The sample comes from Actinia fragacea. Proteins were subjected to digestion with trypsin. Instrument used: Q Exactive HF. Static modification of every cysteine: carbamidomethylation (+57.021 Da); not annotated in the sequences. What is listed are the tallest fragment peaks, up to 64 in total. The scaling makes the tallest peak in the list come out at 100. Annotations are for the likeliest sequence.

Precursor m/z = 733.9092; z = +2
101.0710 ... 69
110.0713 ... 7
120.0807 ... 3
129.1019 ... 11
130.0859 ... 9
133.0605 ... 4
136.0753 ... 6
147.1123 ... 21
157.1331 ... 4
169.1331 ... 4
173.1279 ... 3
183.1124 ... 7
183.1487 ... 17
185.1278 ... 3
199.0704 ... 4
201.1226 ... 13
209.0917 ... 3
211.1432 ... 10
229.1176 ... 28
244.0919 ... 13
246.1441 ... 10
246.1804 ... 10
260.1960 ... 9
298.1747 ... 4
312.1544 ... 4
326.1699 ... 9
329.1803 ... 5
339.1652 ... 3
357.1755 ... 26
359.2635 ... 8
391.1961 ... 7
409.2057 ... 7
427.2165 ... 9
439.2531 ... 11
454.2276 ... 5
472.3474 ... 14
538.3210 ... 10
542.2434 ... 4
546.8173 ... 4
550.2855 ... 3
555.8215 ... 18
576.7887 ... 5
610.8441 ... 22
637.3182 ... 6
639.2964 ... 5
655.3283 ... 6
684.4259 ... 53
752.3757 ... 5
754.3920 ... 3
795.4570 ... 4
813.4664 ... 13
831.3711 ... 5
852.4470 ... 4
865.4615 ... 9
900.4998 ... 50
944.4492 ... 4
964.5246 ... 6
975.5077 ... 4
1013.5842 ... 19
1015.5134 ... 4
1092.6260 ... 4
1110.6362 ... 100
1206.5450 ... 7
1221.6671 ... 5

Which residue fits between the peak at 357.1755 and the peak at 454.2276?
A gap of 97.0521 fits proline (P), residue mass 97.0528.

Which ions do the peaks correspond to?
ion	m/z
y1	147.1123
y2	246.1804
y3	359.2635
y4	472.3474
y6	684.4259
y7	813.4664
y8	900.4998
y9	1013.5842
y10	1110.6362
y10++	555.8215
b2	229.1176
b3	357.1755
b4	454.2276
y1-H2O	129.1019
y1-NH3	130.0859
y7-H2O	795.4570
y10-H2O	1092.6260
y10-H2O++	546.8173
y11-NH3	1221.6671
y11-H2O++	610.8441
b3-H2O	339.1652
b5-NH3	550.2855
b6-NH3	637.3182
a2	201.1226
a3	329.1803
PL-CO internal	183.1487
PL internal	211.1432
DQ internal	244.0919
PLS internal	298.1747
PDL internal	326.1699
PLSE internal	427.2165
PDLL internal	439.2531
PDLLV internal	538.3210
PLSEPD internal	639.2964
immonium Q	101.0710

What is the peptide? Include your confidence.
LDQPLSEPDLLVK [99%]

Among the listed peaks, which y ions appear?
y1, y2, y3, y4, y6, y7, y8, y9 and y10.

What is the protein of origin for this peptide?
Glycine cleavage system P protein (LOC116297113, A0A6P8I0T1, Actinia tenebrosa), residues 103 to 115.

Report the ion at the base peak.
The peak at m/z 1110.6362 is the ion y10, which here means the last 10 residues (PLSEPDLLVK), charge 1+.

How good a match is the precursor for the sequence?
The m/z should be 733.9087 in theory, so the error is +0.7 ppm.